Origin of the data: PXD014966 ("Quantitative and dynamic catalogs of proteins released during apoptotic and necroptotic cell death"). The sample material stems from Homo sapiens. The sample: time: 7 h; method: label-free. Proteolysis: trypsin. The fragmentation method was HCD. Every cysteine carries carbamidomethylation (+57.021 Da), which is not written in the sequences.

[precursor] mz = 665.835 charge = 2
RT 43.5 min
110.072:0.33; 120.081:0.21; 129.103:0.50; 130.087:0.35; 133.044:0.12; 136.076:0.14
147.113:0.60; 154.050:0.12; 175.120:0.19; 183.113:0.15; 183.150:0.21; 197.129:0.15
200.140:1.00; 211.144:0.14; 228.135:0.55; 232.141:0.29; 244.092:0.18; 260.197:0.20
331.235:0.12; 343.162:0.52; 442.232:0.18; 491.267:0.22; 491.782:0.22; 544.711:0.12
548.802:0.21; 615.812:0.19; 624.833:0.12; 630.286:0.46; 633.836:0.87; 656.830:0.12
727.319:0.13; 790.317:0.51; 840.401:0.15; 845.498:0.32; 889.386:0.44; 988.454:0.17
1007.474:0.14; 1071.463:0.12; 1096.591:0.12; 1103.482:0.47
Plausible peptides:
1. SM[Oxidation]GGHGALICALK: 99%
Mods: oxidation on M2
Explained intensity: 43%
Bonds covered: 8 of 12
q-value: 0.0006
Taxon: Homo sapiens
Measured neutral mass: 1329.655 Da
Peptide ends: one end was not made by the enzyme
Interpreted peaks:
110.072:0.33 <imm(H)>; 120.081:0.21 <none>; 129.103:0.50 <y1-H2O>; 130.087:0.35 <y1-NH3>; 133.044:0.12 <imm(C(cam))>; 136.076:0.14 <none>
147.113:0.60 <y1>; 154.050:0.12 <none>; 175.120:0.19 <none>; 183.113:0.15 <none>; 183.150:0.21 <none>; 197.129:0.15 <none>
200.140:1.00 <none>; 211.144:0.14 <none>; 228.135:0.55 <none>; 232.141:0.29 <none>; 244.092:0.18 <none>; 260.197:0.20 <y2>
331.235:0.12 <y3>; 343.162:0.52 <none>; 442.232:0.18 <none>; 491.267:0.22 <y4>; 491.782:0.22 <y9^2>; 544.711:0.12 <none>
548.802:0.21 <y11^2>; 615.812:0.19 <none>; 624.833:0.12 <none>; 630.286:0.46 <none>; 633.836:0.87 <precursor-CH4SO^2>; 656.830:0.12 <precursor-H2O^2>
727.319:0.13 <b8>; 790.317:0.51 <none>; 840.401:0.15 <b9>; 845.498:0.32 <y8>; 889.386:0.44 <none>; 988.454:0.17 <none>
1007.474:0.14 <b11-CH4SO>; 1071.463:0.12 <b11>; 1096.591:0.12 <y11>; 1103.482:0.47 <none>